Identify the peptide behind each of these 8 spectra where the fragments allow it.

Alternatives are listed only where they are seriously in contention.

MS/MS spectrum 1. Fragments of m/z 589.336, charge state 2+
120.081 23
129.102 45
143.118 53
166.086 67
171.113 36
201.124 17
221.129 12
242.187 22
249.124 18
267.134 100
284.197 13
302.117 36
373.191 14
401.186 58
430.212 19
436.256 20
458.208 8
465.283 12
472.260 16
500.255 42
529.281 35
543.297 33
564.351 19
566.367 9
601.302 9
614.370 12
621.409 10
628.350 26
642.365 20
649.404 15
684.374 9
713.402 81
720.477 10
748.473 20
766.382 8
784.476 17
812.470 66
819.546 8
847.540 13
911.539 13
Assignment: GIIKPGM[Oxidation]VVTF
Match probability: 99%
Bond coverage: 8 of 10
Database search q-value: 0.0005
Measured neutral mass: 1176.657 Da
Termini: one end was not made by the enzyme
Order not shown by the fragments: G1-I2, P5-G6
Annotated peaks:
y2	267.134
b7	713.402
y1	166.086
b8	812.470
PGM[Oxidation]V internal	401.186
a2	143.118
PGM[Oxidation]VV internal	500.255
PGM[Oxidation] internal	302.117
b2	171.113
imm(F)	120.081
IK internal	242.187
b8-CH4SO	748.473
KPGM[Oxidation] internal	430.212
y2-H2O	249.124
a8	784.476
VT internal	201.124
b7-CH4SO	649.404
b9-CH4SO	847.540
b3	284.197
b9	911.539
PGM[Oxidation]VVT internal	601.302
b6	566.367
y7	766.382

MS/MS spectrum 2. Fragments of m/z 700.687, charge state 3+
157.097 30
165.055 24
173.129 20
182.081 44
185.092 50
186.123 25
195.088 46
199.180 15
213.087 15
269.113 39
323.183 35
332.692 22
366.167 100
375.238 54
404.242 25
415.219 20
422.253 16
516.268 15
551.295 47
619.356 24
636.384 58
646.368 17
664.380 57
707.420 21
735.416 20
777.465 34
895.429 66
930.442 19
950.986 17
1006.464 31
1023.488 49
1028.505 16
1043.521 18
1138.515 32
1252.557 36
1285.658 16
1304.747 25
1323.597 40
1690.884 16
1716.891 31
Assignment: HGKVEIIANDQGNRTTPSY
Match probability: 99%
Bond coverage: 13 of 18
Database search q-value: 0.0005
Measured neutral mass: 2099.039 Da
Termini: one end was not made by the enzyme
Order not shown by the fragments: H1-G2, G12-T16
Annotated peaks:
y3	366.167
y8	895.429
a6	636.384
b6	664.380
PS internal	185.092
y9	1023.488
b5	551.295
b2	195.088
y1	182.081
y12	1323.597
y2	269.113
y11	1252.557
b3	323.183
b7	777.465
y10	1138.515
y9-NH3	1006.464
b16-H2O	1716.891
PS-CO internal	157.097
b4-H2O	404.242
GK internal	186.123
b6 2+	332.692
b6-H2O	646.368
b18-H2O 2+	950.986
b4	422.253

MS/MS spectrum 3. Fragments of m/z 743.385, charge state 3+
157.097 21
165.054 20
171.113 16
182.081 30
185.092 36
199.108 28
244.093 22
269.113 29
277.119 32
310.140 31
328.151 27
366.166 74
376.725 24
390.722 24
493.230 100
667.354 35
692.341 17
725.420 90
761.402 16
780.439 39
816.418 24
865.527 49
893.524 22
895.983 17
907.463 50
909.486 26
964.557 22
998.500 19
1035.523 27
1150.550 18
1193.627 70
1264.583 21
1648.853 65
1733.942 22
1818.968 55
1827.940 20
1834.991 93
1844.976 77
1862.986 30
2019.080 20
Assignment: KN[Ammonia-loss]GRVEIIANDQGNRITPSY
Match probability: 55%
Measured neutral mass: 2227.133 Da
Annotated peaks:
a17	1834.991
b17-H2O	1844.976
y3	366.166
b11	1193.627
b15	1648.853
y8	907.463
a8	865.527
b7	780.439
PS internal	185.092
b6	667.354
y1	182.081
b17	1862.986
y2	269.113
TP internal	199.108
y9	1035.523
b15-NH3 2+	816.418
b7 2+	390.722
DQ internal	244.093
b9	964.557
b8	893.524
y11	1264.583
PS-CO internal	157.097
y10	1150.550
TP-CO internal	171.113

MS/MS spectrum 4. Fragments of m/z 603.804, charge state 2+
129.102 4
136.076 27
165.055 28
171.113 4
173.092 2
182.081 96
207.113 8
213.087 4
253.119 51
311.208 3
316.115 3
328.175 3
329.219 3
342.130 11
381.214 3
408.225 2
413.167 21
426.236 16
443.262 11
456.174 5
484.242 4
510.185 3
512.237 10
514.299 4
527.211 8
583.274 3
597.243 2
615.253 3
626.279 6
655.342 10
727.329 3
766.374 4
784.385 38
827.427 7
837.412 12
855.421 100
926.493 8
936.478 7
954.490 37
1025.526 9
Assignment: KSINPDEAVAY
Match probability: 99%
Bond coverage: 7 of 10
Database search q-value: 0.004
Measured neutral mass: 1205.593 Da
Termini: one end was not made by the enzyme
Order not shown by the fragments: K1-I3, P5-D6
Annotated peaks:
b8	855.421
y1	182.081
y2	253.119
b7	784.385
b9	954.490
imm(Y)	136.076
PDEA internal	413.167
b4-NH3	426.236
b8-H2O	837.412
b4	443.262
PDE internal	342.130
PDEAV internal	512.237
b6	655.342
b10	1025.526
a9	926.493
a8	827.427
b9-H2O	936.478
NPDE internal	456.174
PD internal	213.087
AV internal	171.113
b7-H2O	766.374
b3-H2O	311.208
PDEAVA internal	583.274
DEA internal	316.115
b6 2+	328.175
b3	329.219

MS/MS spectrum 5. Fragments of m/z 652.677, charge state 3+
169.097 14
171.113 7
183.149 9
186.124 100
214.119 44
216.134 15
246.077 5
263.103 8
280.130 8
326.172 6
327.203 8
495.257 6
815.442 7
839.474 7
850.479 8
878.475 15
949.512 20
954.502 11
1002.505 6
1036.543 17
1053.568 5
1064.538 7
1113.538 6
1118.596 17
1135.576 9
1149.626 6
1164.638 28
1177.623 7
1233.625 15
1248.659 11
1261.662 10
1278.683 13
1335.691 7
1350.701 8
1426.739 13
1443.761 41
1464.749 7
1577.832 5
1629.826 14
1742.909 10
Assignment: NVIGEPIDERGPIASKNF
Match probability: 90%
Bond coverage: 7 of 17
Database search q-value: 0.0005
Measured neutral mass: 1955.009 Da
Termini: one end was not made by the enzyme
Order not shown by the fragments: N1-V2, G4-E5, P6-I7, E9-A14, S15-K16, N17-F18
Annotated peaks:
a2	186.124
b2	214.119
y13	1443.761
y10	1118.596
y11	1233.625
SK internal	216.134
y15	1629.826
y13-NH3	1426.739
y16	1742.909
b3	327.203
y2	280.130
y2-NH3	263.103
y8-H2O	815.442
IG internal	171.113
PID internal	326.172
y4	495.257

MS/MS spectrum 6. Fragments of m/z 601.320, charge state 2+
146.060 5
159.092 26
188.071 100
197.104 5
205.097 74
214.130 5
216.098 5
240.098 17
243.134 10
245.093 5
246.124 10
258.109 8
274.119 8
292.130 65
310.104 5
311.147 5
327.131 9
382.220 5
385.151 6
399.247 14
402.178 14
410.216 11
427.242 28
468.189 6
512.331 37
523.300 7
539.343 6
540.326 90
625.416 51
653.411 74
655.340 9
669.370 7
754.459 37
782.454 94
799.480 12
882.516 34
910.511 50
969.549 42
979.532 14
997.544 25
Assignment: GRNVIIEQSW
Match probability: 99%
Bond coverage: 7 of 9
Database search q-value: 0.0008
Measured neutral mass: 1200.625 Da
Termini: one end was not made by the enzyme
Order not shown by the fragments: G1-R2, N3-V4
Annotated peaks:
b7	782.454
b5	540.326
b6	653.411
y1	205.097
y2	292.130
a6	625.416
b8	910.511
a9	969.549
a5	512.331
a7	754.459
a8	882.516
b4	427.242
imm(W)	159.092
b9	997.544
EQ-H2O internal	240.098
y3-H2O	402.178
a4	399.247
b9-H2O	979.532
b4-NH3	410.216
IE internal	243.134
y2-H2O	274.119
EQ internal	258.109
b5-NH3	523.300
b3-NH3	311.147
QS internal	216.098
b2-NH3	197.104
b2	214.130

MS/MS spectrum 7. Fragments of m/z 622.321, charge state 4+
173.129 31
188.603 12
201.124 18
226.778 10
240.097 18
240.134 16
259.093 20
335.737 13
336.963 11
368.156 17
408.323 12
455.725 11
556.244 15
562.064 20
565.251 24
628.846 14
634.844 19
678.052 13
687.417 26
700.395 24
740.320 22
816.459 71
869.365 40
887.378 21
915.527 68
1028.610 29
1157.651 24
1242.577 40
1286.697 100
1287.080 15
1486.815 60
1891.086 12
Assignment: EQQKEDEISIEELVEKERAAL
Match probability: 90%
Bond coverage: 9 of 20
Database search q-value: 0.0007
Measured neutral mass: 2485.255 Da
Termini: one end was not made by the enzyme
Order not shown by the fragments: E1-E7, K16-L21
Annotated peaks:
y11	1286.697
y7	816.459
y8	915.527
y13	1486.815
b7-H2O	869.365
IS-CO internal	173.129
y9	1028.610
y6	687.417
y10	1157.651
y12 2+	700.395
b6-H2O	740.320
b7	887.378
EE internal	259.093
y11-H2O 2+	634.844
b2-H2O	240.097
IS internal	201.124
b3-H2O	368.156

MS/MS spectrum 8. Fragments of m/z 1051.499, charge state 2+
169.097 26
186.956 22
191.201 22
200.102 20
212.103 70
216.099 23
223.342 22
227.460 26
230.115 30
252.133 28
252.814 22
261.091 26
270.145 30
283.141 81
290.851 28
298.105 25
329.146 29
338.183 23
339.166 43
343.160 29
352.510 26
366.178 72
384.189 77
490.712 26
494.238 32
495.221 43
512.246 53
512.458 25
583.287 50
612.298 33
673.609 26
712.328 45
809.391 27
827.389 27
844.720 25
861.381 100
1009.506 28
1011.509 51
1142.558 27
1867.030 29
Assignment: TNPATNEVIAMVPNATQAEM
Match probability: 90%
Bond coverage: 6 of 19
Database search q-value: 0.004
Measured neutral mass: 2100.983 Da
Termini: one end was not made by the enzyme
Order not shown by the fragments: T1-N2, P3-A4, T5-V8, I9-A10, P13-M20
Annotated peaks:
y8	861.381
NPA internal	283.141
b4	384.189
b4-H2O	366.178
PNATQ internal	512.246
b10	1011.509
PNATQA internal	583.287
PATNEV internal	612.298
PAT internal	270.145
NEV internal	343.160
QAE internal	329.146
PAT-H2O internal	252.133
b8	827.389
b8-H2O	809.391
b11	1142.558
y2-H2O	261.091
b2	216.099

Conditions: This one is from Caenorhabditis elegans. Meiotic nuclei isolated from young adults; anti-HA immunoprecipitation of SYP-4::HA, SDS-PAGE, in-gel trypsin or chymotrypsin digestion; nanoLC C18 (HSS T3) coupled to Orbitrap Fusion Lumos, positive mode, data-dependent MS/MS; Mascot search with phospho (STY). Proteins were proteolysed with chymotrypsin.